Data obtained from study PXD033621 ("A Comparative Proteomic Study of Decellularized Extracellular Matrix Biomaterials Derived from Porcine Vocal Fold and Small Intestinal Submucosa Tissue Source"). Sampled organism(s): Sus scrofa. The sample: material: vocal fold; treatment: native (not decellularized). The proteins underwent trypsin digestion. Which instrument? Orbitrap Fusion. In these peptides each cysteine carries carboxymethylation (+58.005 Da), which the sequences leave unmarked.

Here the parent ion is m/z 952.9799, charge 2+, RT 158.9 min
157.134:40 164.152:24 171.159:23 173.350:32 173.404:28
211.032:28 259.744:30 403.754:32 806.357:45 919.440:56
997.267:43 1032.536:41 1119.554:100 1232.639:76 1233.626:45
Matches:
  AIVDCIISIIEENAESK, 0.90
Mods: only the fixed ones | Chemical formula: C81H137N19O31S | Calculated mass: 1903.9449 Da | Mass error: +0.2 ppm | Intensity explained: 56% | Bonds covered: 5 of 16 | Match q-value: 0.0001 | Stretches of unproven order: A1-I6, E11-K17
Annotated peaks: {"806.357": "y7", "919.440": "y8", "1032.536": "y9", "1119.554": "y10", "1232.639": "y11", "157.134": "a2"}